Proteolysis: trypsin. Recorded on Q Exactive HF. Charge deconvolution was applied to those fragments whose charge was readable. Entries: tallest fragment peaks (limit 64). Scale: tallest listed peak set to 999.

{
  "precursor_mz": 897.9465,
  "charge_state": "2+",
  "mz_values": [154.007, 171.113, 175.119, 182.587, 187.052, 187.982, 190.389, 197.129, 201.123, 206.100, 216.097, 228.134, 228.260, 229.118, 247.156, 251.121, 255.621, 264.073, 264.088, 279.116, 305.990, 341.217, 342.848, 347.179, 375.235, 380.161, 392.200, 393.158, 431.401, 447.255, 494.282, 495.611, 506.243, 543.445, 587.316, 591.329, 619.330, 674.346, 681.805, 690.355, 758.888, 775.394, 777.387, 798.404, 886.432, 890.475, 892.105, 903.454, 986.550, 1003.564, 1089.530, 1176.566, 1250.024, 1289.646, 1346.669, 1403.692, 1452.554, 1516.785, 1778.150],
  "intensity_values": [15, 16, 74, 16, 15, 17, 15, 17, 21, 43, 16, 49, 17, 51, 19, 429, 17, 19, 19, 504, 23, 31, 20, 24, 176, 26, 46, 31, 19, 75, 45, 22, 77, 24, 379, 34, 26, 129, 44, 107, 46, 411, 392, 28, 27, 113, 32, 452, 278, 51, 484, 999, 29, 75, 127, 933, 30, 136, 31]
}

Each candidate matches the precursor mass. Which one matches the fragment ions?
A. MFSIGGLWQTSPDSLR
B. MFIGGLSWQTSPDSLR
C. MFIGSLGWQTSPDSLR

Answer: B, MFIGGLSWQTSPDSLR. In terms of matched b and y ions, the counts are 10 for A, 17 for B and 13 for C.

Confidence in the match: 0.99
Ions assigned:
int IG: 171.113
y1: 175.119
int LS: 201.123
int IGG: 228.134
a2: 251.121
b2: 279.116
int IGGL: 341.217
y3: 375.235
b3: 392.200
b5: 506.243
y5: 587.316
a6: 591.329
b6: 619.330
y6: 674.346
y14(2+): 758.888
y7: 775.394
y8-NH3: 886.432
y8: 903.454
y9: 1089.530
y10: 1176.566
y11: 1289.646
y12: 1346.669
y13: 1403.692
y14: 1516.785